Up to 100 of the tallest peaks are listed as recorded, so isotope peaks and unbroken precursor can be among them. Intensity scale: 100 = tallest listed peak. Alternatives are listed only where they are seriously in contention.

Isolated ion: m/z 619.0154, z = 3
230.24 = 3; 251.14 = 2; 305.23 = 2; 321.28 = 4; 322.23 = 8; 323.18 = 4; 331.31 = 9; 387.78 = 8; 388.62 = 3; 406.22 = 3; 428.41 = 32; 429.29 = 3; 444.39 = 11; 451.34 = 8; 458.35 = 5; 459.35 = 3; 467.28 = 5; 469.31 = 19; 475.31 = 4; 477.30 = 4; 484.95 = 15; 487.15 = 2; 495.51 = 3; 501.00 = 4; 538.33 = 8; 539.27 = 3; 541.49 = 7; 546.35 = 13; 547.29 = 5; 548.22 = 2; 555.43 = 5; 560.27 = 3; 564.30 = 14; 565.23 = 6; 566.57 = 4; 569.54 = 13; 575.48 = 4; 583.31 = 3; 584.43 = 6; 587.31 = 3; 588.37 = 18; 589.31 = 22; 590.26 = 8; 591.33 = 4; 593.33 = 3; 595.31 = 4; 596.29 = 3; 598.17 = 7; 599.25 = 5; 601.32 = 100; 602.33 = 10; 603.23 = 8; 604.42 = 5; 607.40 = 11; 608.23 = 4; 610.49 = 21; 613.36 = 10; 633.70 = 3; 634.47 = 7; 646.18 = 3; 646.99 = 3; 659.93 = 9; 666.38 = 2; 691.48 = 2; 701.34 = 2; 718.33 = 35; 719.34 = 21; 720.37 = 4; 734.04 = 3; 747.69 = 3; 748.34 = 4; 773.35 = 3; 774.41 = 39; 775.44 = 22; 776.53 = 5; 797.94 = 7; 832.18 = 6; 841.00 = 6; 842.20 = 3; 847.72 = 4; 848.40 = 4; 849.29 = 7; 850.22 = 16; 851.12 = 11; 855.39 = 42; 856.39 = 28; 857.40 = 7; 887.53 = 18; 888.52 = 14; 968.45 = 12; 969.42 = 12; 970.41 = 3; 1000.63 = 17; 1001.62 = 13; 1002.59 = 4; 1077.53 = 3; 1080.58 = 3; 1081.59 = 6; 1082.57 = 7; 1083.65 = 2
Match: (+304.21)-TASPIILHENNVSR
P(correct): 0.99
Next best: none
Modified residues: a TMTpro tag on the N-terminus
Calculated mass: 1854.0284 Da
Precursor error: -2.2 ppm
Explained intensity: 46%
Bonds covered: 11 of 13
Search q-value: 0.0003
Source protein: Mediator of RNA polymerase II transcription subunit 1 (MED1, Q15648)
Taxon: Homo sapiens
Measured neutral mass: 1854.024 Da
Residues the ladder does not order: N11-S13
Matched peaks: y(4) (475.31) | y(5) (589.31) | y(6) (718.33) | y(7) (855.39) | y(7)(2+) (428.41) | y(8) (968.45) | y(8)(2+) (484.95) | y(9) (1081.59) | b(1) (406.22) | b(2) (477.30) | b(3) (564.30) | b(4)(2+) (331.31) | b(5) (774.41) | b(6) (887.53) | b(6)(2+) (444.39) | b(7) (1000.63) | b(8)(2+) (569.54) | b(13)(2+) (841.00) | y(6)-17 (701.34) | b(3)-18 (546.35) | p-18(3+) (613.36) | b(3)-18+i (547.29) | b(3)+i (565.23) | y(5)+i (590.26) | y(6)+i (719.34) | b(5)+i (775.44) | y(7)+i (856.39) | b(7)+i (1001.62)

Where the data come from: organism=Homo sapiens. Sample conditions: strain: HEK293; material: streptavidin pulldown of cell lysate; extract: biotinylated proteins (BASU proximity labelling, streptavidin enrichment); mixed conditions: ZIKV sfRNA-BoxB or control RNA motif, Zika virus or mock infection. The peptides come from proteins digested with trypsin. Precursors were fragmented using CID; instrument: Q Exactive HF. MS2 resolution: low (0.5 m/z tolerance).